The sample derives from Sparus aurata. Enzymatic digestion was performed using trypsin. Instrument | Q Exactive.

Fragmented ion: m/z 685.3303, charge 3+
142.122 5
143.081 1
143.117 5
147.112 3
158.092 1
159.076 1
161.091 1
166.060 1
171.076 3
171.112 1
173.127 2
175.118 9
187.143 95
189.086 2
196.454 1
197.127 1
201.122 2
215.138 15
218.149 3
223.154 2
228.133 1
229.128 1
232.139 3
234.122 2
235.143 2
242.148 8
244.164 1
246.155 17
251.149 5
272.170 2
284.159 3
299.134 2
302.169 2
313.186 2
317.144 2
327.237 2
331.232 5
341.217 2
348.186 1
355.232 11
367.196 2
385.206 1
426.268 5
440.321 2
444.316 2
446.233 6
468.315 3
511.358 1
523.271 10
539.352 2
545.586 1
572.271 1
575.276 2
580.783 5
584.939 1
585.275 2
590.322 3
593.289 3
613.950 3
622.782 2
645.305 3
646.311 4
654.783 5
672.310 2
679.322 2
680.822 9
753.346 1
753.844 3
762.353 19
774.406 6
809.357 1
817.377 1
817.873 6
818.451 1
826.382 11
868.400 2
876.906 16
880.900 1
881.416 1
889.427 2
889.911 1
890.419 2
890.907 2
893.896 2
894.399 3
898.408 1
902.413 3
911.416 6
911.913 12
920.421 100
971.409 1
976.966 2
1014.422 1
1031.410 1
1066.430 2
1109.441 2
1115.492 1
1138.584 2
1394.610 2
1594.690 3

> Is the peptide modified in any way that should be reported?
Nope.

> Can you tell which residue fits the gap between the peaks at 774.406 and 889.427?
The spacing comes out at 115.021. That corresponds to aspartate (D), residue mass 115.027.

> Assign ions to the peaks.
  920.421 y16++
  187.143 a2
  762.353 y13++
  246.155 y2
  876.906 y15++
  215.138 b2
  911.913 y16-NH3++
  826.382 y14++
  523.271 y9++
  175.118 y1
  680.822 y12++
  911.416 y16-H2O++
  446.233 y4
  774.406 y7
  817.873 y14-NH3++
  580.783 y10++
  646.311 y6
  171.076 internal ST-H2O
  284.159 b3-H2O
  645.305 y11++
  613.950 y16+++
  753.844 y13-NH3++
  201.122 internal IS
  173.127 internal IS-CO
  299.134 internal STQ-H2O
  302.169 b3
  189.086 internal ST
  976.966 y17++
  575.276 y5
  317.144 internal STQ
  672.310 y12-NH3++
  889.427 y8
  585.275 y15+++ iso1
  868.400 y15-NH3++
  679.322 p-H2O+++
  817.377 y14-H2O++
  229.128 y2-NH3
  385.206 b4-H2O
  158.092 y1-NH3
  753.346 y13-H2O++
  161.091 internal ST-CO
  584.939 y15+++
  197.127 b2-H2O
  572.271 y10-NH3++

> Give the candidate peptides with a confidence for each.
TISTQYAEDRDKAEAEAR
Confidence: very strong